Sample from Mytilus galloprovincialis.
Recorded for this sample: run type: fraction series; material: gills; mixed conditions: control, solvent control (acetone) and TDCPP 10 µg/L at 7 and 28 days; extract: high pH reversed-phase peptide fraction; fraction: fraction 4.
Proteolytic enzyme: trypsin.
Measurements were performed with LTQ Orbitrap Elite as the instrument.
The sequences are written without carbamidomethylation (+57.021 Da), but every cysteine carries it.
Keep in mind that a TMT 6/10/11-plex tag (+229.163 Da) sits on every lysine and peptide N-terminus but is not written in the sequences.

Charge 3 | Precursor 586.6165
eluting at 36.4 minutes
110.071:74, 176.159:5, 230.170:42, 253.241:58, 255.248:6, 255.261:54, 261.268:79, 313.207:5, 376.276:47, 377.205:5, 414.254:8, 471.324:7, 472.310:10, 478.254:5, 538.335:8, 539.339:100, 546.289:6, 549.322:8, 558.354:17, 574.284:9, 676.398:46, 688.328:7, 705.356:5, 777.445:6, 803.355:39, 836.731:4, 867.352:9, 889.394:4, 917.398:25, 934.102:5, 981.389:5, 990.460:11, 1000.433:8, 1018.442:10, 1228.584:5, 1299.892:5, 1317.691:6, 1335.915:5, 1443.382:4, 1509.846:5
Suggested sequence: M(ox)TCNDNTHYK
Posterior probability: 0.99
Alternatives: none close
Modifications: oxidation on M1 | Chemical formula: C67[13C]8H118N18[15N]2O24S2 | Error: -0.1 ppm | Cleavages seen: 7 of 9 | From protein: SCO-spondin (MGAL_10B040589, A0A8B6DPQ0) | Protein positions: 1019-1028 | Protein's organism: Mytilus galloprovincialis
Explained peaks:
m/z 110.071: immonium H
m/z 230.170: intact tag
m/z 376.276: y1
m/z 377.205: b1
m/z 414.254: b2-CH4SO
m/z 478.254: b2
m/z 539.339: y2
m/z 574.284: b3-CH4SO
m/z 676.398: y3
m/z 688.328: b4-CH4SO
m/z 777.445: y4
m/z 803.355: b5-CH4SO
m/z 867.352: b5
m/z 917.398: b6-CH4SO
m/z 981.389: b6
m/z 1018.442: b7-CH4SO